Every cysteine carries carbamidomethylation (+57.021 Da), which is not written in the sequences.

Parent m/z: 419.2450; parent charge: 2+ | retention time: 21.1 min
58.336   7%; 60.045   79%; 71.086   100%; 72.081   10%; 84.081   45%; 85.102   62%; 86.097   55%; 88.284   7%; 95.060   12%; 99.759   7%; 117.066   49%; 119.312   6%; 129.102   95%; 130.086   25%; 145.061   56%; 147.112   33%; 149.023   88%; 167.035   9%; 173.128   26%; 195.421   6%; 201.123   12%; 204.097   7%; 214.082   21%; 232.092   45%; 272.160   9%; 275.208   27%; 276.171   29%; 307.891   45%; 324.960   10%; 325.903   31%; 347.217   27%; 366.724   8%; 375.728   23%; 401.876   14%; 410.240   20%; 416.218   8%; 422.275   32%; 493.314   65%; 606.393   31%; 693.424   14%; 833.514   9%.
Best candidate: SGSLAFKK
Confidence: near certain
Not ruled out: none found
PTMs: none
Elemental formula: C38H64N10O11
Cleavages seen: 7 of 7
Measured neutral mass: 836.475 Da
Peak assignments: 60.045 [a1] | 84.081 [immonium K-NH3] | 86.097 [immonium L/I] | 117.066 [a2] | 129.102 [y1-H2O] | 130.086 [y1-NH3] | 145.061 [b2] | 147.112 [y1] | 173.128 [internal SL-CO] | 201.123 [internal SL] | 204.097 [a3] | 214.082 [b3-H2O] | 232.092 [b3] | 272.160 [internal SLA] | 275.208 [y2] | 276.171 [internal FK] | 347.217 [y6++] | 366.724 [y7-H2O++] | 375.728 [y7++] | 410.240 [precursor-H2O++] | 422.275 [y3] | 493.314 [y4] | 606.393 [y5] | 693.424 [y6]

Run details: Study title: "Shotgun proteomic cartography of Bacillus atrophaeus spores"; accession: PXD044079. The origin of the sample is Bacillus atrophaeus ATCC 9372. Recorded for this sample: strain: ATCC 9372; material: spores; extract: SDS-PAGE single band, trypsin digest. The digesting enzyme was trypsin. Spectrometer: Q Exactive HF.